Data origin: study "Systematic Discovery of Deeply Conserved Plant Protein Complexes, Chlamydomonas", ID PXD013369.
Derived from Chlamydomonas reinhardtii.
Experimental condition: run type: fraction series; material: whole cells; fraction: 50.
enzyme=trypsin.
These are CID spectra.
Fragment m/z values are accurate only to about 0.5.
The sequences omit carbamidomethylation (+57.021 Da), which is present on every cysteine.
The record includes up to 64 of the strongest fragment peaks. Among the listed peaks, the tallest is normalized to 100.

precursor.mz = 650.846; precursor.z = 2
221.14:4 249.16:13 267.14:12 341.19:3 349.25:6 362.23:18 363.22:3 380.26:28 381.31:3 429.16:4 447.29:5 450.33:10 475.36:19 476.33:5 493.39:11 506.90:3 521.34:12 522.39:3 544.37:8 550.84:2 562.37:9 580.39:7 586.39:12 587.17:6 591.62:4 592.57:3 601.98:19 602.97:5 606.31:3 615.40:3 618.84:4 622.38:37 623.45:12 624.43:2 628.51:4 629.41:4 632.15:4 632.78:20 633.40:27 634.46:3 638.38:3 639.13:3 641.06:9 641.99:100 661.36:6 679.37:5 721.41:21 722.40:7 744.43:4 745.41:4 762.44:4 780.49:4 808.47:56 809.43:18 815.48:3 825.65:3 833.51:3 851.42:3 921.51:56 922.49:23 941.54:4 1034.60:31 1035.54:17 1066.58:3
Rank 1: EHILSVTATSSR (secure, 99%)
Mods: none; Theoretical neutral mass: 1299.6783 Da; Matched intensity: 76%; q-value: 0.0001; From protein: Alpha-amylase (CHLRE_08g362450v5, A0A2K3DGK5); Protein's organism: Chlamydomonas reinhardtii; Neutral mass: 1299.677 Da
Fragment annotation:
249.16,b2-H2O
267.14,b2
349.25,y3
362.23,b3-H2O
380.26,b3
381.31,b3 M+1
450.33,y4
475.36,b4-H2O
493.39,b4
521.34,y5
522.39,y5 M+1
562.37,b5-H2O
580.39,b5
586.39,y11(2+)
622.38,y6
623.45,y6 M+1
641.99,parent-H2O(2+)
661.36,b6-H2O
679.37,b6
721.41,y7
722.40,y7 M+1
762.44,b7-H2O
780.49,b7
808.47,y8
809.43,y8 M+1
833.51,b8-H2O
851.42,b8
921.51,y9
922.49,y9 M+1
1034.60,y10
1035.54,y10 M+1